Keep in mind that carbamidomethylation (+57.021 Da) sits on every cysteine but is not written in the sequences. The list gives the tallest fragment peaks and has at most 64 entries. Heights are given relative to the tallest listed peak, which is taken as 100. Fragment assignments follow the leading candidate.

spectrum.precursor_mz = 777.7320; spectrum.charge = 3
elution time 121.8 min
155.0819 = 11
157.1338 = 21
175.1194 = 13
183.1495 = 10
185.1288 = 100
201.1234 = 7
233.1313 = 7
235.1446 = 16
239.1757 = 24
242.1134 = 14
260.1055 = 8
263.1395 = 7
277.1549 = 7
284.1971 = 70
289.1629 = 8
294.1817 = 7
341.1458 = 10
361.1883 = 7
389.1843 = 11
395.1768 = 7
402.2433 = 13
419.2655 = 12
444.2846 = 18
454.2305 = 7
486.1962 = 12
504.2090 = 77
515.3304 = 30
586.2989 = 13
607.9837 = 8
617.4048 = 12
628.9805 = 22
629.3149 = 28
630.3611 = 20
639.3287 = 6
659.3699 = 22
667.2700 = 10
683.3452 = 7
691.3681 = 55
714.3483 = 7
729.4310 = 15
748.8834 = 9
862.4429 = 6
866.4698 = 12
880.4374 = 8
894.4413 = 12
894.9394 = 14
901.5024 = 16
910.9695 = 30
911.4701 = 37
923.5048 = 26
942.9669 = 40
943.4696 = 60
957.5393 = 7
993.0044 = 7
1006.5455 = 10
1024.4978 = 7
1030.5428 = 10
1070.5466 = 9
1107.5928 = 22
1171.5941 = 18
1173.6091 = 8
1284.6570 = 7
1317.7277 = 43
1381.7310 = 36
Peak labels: 155.0819 [int(PG)], 157.1338 [a2], 175.1194 [y1], 185.1288 [b2], 235.1446 [int(VY-CO)], 242.1134 [int(PGS)], 263.1395 [int(VY)], 284.1971 [b3], 289.1629 [y2], 389.1843 [int(PGSF)], 402.2433 [y3], 504.2090 [int(PGSFD)], 515.3304 [y4], 586.2989 [y10++], 630.3611 [y5], 659.3699 [y12-CH4SO++], 691.3681 [y12++], 729.4310 [y6], 748.8834 [y13++], 862.4429 [y16-CH4SO++], 894.4413 [y16++], 894.9394 [y16++ M+1], 910.9695 [y17-CH4SO++], 911.4701 [y17-CH4SO++ M+1], 923.5048 [y8], 942.9669 [y17++], 943.4696 [y17++ M+1], 1006.5455 [y9-CH4SO], 1024.4978 [y18++], 1070.5466 [y9], 1107.5928 [y10-CH4SO], 1171.5941 [y10], 1284.6570 [y11], 1317.7277 [y12-CH4SO], 1381.7310 [y12]
Peptide call: IAVYPGSFDPITM[Oxidation]GHVDIINR [0.99]
Modified residues: oxidation on M13; Calculated monoisotopic mass: 2330.1729 Da; Mass error: +0.5 ppm; Cleavages seen: 16 of 20; Organism: Bdellovibrio bacteriovorus; Observed mass: 2330.174 Da

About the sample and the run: Sample details: organism: Bdellovibrio bacteriovorus; material: cells; extract: whole cell extract; method: Q Exactive, HCD, 120 min gradient. Digestion was done with trypsin. How were the ions fragmented? By HCD.